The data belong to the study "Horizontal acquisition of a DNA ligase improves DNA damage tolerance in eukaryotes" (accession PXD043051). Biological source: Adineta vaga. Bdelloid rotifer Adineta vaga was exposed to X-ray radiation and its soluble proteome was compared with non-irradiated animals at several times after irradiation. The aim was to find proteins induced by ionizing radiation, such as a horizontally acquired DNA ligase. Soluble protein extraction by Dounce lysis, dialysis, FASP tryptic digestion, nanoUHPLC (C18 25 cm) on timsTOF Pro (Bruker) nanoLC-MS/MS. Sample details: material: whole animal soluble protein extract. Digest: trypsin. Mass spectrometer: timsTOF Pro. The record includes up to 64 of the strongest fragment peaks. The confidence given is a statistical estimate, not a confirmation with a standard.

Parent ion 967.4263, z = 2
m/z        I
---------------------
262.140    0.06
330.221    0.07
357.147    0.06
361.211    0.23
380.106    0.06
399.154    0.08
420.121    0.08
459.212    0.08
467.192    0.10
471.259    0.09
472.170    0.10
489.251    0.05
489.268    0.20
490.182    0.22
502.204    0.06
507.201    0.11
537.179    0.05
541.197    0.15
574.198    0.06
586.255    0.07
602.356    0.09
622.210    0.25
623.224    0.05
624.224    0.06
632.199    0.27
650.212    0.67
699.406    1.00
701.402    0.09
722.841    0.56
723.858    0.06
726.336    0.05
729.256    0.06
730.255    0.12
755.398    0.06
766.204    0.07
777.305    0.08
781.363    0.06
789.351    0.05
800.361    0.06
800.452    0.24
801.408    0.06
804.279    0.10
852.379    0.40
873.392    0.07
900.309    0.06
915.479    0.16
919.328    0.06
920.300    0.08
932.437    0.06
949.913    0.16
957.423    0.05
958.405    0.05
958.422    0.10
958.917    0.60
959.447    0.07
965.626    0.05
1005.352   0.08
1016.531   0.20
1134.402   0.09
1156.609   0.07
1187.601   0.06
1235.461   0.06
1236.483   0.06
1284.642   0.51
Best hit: TESGDC(cam)PGNTDTPIQVN(deam)K 98%
Mods: carbamidomethylation on C6 and deamidation on N17 | Theoretical neutral mass: 1932.8371 Da | Error: +0.5 ppm | Backbone bonds with an ion: 13 of 17 | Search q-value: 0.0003
Peak labels:
y2 262.140
y3 361.211
y4 489.268
y5 602.356
y6 699.406
y7 800.452
y8 915.479
y9 1016.531
y11 1187.601
y12 1284.642
y13^2 722.841
y16^2 852.379
b5 490.182
b6 650.212
b8 804.279
b11 1134.402
b12 1235.461
y4-18 471.259
y15-17^2 800.361
b4-18 357.147
b5-18 472.170
b6-18 632.199
b7-18 729.256
b9-18 900.309
parent-18^2 958.422
parent-17^2 958.917
SGDC(cam) internal 420.121